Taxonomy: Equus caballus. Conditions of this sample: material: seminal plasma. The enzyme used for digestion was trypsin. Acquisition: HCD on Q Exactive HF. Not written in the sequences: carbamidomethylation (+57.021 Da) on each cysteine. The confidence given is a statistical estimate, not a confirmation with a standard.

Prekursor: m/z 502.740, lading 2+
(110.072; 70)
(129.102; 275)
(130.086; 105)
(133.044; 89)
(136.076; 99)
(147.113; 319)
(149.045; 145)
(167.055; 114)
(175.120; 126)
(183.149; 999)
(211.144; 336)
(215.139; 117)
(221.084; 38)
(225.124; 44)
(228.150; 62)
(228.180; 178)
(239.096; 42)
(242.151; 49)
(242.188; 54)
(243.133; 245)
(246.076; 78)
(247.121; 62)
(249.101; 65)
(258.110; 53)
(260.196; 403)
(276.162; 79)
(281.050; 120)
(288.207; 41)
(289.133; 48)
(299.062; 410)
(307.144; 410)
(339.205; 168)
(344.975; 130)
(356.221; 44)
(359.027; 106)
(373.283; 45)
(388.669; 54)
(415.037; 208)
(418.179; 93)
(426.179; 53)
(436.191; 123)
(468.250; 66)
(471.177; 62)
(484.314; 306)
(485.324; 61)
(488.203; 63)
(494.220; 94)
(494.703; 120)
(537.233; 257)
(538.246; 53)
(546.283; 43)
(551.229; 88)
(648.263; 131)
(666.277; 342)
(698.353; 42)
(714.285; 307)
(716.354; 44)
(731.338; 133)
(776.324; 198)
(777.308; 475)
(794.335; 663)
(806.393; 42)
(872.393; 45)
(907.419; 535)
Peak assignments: 129.102 (y(1)-H2O), 130.086 (y(1)-NH3), 133.044 (Imm-C(cam)), 147.113 (y(1)), 183.149 (a(2)), 211.144 (b(2)), 242.151 (int. LQ), 258.110 (int. QE), 289.133 (y(2)-H2O), 307.144 (y(2)), 339.205 (b(3)), 388.669 (y(6)-H2O^2+), 418.179 (y(3)-H2O), 436.191 (y(3)), 468.250 (b(4)), 537.233 (y(4)), 648.263 (y(5)-H2O), 666.277 (y(5)), 776.324 (y(6)-H2O), 777.308 (y(6)-NH3), 794.335 (y(6)), 907.419 (y(7))
Proposed peptide: PLQETECK [0.99]
Calculated mass: 1003.4644 Da
Intensity explained: 55%
Bonds covered: 7 of 7
Order taken from the database: none